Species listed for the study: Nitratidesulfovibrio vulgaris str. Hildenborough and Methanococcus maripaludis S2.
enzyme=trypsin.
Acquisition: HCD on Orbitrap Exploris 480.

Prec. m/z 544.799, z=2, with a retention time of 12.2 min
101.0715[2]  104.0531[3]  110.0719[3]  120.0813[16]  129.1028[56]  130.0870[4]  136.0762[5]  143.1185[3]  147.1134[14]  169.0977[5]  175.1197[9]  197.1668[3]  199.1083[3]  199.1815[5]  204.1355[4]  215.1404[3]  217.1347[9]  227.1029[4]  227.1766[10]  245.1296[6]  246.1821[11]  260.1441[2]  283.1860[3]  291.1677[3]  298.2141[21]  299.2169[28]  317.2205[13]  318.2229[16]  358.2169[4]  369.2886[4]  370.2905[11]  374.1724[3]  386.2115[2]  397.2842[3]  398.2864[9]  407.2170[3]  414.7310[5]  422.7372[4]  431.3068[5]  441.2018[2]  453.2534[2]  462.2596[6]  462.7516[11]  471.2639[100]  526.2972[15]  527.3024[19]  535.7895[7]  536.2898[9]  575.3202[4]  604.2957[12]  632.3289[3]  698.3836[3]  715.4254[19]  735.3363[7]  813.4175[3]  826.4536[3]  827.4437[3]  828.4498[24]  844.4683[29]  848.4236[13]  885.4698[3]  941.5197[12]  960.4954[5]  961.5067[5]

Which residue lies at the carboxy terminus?
Lysine [K].

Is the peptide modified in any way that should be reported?
No modifications to list.

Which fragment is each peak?
y1 (147.11) | y2 (204.14) | y7 (715.43) | y7^2+ (358.22) | y8 (844.47) | y8^2+ (422.74) | y9 (941.52) | y9^2+ (471.26) | b2 (245.13) | b3 (374.17) | b8 (885.47) | y1-H2O (129.10) | y1-NH3 (130.09) | y8-H2O (826.45) | y8-NH3 (827.44) | y9-H2O^2+ (462.26) | y9-NH3^2+ (462.75) | a2 (217.13) | p-H2O^2+ (535.79) | p-NH3^2+ (536.29) | PE-CO internal (199.11) | PE internal (227.10) | immonium Q (101.07) | immonium F (120.08)

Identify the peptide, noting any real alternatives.
FPEGLRGQGK - 99%
Looks chimeric with: KIIMPTDGSK, 2+, precursor 545.30. Ions: y3 (291.17) | y6 (604.30) | y7 (735.34) | y8 (848.42) | y9 (961.51)